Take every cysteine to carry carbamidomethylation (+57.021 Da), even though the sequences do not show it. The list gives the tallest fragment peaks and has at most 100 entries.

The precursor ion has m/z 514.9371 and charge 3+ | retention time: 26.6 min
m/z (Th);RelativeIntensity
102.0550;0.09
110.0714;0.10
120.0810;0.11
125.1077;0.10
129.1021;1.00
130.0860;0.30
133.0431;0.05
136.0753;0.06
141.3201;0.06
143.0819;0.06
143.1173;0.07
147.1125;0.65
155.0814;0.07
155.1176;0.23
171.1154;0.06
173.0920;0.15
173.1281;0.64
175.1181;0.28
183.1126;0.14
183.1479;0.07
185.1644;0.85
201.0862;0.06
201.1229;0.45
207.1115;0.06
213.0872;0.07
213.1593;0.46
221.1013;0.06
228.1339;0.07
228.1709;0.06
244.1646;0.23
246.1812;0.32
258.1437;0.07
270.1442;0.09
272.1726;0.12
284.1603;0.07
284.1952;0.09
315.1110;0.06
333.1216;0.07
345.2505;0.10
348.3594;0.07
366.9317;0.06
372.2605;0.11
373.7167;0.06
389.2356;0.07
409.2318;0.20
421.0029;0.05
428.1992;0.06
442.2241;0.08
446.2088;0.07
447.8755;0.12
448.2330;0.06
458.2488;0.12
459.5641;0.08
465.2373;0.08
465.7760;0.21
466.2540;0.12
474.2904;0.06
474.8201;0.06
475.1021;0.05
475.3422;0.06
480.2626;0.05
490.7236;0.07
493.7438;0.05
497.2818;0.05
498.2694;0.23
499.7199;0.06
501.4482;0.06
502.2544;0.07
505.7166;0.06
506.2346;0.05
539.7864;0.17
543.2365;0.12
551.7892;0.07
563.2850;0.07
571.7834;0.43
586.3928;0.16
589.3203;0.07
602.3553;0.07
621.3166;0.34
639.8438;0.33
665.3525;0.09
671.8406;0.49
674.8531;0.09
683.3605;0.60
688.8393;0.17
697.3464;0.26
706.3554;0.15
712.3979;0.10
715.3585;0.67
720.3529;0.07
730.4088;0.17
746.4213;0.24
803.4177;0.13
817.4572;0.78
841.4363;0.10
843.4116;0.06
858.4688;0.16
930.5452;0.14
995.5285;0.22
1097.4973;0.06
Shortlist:
- LSTVM(ox)HQQQEVVK - very strong
Mods: oxidation on M5; Elemental formula: C65H111N19O22S; Precursor error: +1.5 ppm; Intensity explained: 50%; Bonds covered: 12 of 12; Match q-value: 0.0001; Precursor neutral mass: 1541.789 Da; Order taken from the database: none
Peak annotations: 102.0550 is immonium E, 110.0714 is immonium H, 129.1021 is y1-H2O, 130.0860 is y1-NH3, 147.1125 is y1, 173.1281 is y3(2+), 183.1126 is b2-H2O, 201.1229 is b2, 228.1709 is y2-H2O, 246.1812 is y2, 284.1603 is b3-H2O, 345.2505 is y3, 448.2330 is y11(3+), 474.2904 is y4, 498.2694 is y8(2+), 539.7864 is y9-CH4SO(2+), 571.7834 is y9(2+), 589.3203 is y10-CH4SO(2+), 602.3553 is y5, 621.3166 is y10(2+), 639.8438 is y11-CH4SO(2+), 671.8406 is y11(2+), 683.3605 is y12-CH4SO(2+), 706.3554 is y12-H2O(2+), 712.3979 is y6-H2O, 715.3585 is y12(2+), 730.4088 is y6, 841.4363 is y7-NH3, 858.4688 is y7, 995.5285 is y8

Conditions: The material is from Marchantia polymorpha. Experimental condition: run type: fraction series; material: thallus with rhizoids; pooled conditions: Tak-1, Tak-2, Mpfer-1, Mpmri-1; extract: strong cation exchange fractionation; fraction: SCX fraction 7. For digestion, trypsin was used. How were the spectra acquired? On Q Exactive Plus, using HCD.